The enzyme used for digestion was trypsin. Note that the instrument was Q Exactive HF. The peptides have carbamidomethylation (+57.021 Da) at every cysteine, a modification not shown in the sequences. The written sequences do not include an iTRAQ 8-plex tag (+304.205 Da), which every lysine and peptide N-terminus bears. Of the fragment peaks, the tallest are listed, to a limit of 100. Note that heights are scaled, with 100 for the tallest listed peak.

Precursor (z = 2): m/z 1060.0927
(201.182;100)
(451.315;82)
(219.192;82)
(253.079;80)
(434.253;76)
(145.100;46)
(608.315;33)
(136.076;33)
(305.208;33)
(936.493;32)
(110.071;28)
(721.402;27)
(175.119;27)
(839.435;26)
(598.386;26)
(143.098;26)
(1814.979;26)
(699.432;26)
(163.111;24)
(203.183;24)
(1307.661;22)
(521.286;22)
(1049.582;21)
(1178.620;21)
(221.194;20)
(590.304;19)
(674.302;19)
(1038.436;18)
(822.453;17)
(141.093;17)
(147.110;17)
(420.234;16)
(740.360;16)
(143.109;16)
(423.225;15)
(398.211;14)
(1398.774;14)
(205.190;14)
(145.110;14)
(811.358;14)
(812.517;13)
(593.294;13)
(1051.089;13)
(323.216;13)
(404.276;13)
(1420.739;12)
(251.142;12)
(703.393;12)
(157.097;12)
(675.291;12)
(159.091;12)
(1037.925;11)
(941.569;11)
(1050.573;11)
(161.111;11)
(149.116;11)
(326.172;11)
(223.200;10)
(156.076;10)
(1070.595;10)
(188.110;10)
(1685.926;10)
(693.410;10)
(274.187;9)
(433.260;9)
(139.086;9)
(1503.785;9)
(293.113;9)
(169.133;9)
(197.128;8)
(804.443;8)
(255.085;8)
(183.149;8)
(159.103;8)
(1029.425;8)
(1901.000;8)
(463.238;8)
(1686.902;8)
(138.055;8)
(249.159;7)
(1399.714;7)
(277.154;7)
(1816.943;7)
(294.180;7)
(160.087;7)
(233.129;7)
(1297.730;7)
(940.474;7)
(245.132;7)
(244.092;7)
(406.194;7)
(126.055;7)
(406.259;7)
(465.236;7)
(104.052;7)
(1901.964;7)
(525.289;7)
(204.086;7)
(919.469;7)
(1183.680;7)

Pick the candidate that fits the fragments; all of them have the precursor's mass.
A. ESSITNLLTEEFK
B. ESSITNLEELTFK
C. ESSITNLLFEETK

ESSITNLEELTFK (B).

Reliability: almost certain, 99%
Fragment annotation: 406.26 -> a1 | 434.25 -> b1 | 451.32 -> y1 | 521.29 -> b2 | 590.30 -> b3-H2O | 598.39 -> y2 | 608.32 -> b3 | 693.41 -> a4 | 699.43 -> y3 | 703.39 -> b4-H2O | 721.40 -> b4 | 804.44 -> b5-H2O | 812.52 -> y4 | 822.45 -> b5 | 919.47 -> b6-NH3 | 936.49 -> b6 | 941.57 -> y5 | 1049.58 -> b7 | 1051.09 -> prec-H2O^2 | 1070.60 -> y6 | 1178.62 -> b8 | 1183.68 -> y7 | 1297.73 -> y8 | 1307.66 -> b9 | 1398.77 -> y9 | 1420.74 -> b10 | 1503.79 -> b11-H2O | 1685.93 -> y12